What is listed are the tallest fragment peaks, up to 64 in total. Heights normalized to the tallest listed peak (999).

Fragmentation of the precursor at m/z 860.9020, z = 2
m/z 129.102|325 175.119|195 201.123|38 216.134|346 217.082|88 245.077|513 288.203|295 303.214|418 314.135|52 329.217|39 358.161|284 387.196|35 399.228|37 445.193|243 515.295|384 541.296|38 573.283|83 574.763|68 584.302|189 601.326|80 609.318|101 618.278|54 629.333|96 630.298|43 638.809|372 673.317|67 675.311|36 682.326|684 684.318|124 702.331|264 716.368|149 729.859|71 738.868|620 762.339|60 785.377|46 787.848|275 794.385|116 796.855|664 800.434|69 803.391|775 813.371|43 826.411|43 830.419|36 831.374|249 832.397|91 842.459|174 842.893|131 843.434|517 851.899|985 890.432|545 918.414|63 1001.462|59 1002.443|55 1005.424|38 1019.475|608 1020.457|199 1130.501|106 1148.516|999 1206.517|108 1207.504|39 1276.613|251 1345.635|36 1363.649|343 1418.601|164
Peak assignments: 129.102 y1-H2O | 201.123 internal-LS | 216.134 internal-SK | 217.082 a2 | 245.077 b2 | 303.214 y2 | 329.217 internal-LSK | 358.161 b3 | 445.193 b4 | 515.295 y4 | 573.283 b5 | 574.763 y10++ | 629.333 y5 | 630.298 y11-NH3++ | 638.809 y11++ | 673.317 y12-H2O++ | 682.326 y12++ | 684.318 b6-H2O | 702.331 b6 | 716.368 y6 | 729.859 y13-H2O++ | 738.868 y13++ | 787.848 b14++ | 794.385 y14-H2O++ | 813.371 b7-H2O | 831.374 b7 | 851.899 parent-H2O++ | 890.432 y8 | 918.414 b8 | 1001.462 y9-H2O | 1002.443 y9-NH3 | 1019.475 y9 | 1130.501 y10-H2O | 1148.516 y10 | 1206.517 b11 | 1276.613 y11 | 1345.635 y12-H2O | 1363.649 y12 | 1418.601 b13
Likeliest peptide: DELSKEESSSNPDRK
Est. probability: 99%
PTMs: none | Calculated mass: 1719.7911 Da | Matched intensity: 72% | Cleavages seen: 12 of 14 | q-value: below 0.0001 | Protein match: Tetratricopeptide TPR_2 repeat protein (Amuc_0544, B2UP12) | Location: 890-904 | Species: Akkermansia muciniphila | Stretches of unproven order: D1-E2, P12-D13

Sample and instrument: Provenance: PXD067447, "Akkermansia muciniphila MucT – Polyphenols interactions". Biological source: Akkermansia muciniphila ATCC BAA-835. Conditions of this sample: strain: MucT (ATCC BAA-835); material: cells; medium: basal medium; treatment: vehicle control; time: 21 h. Enzyme: trypsin. Fragmentation by HCD; spectra measured on Orbitrap Exploris 480.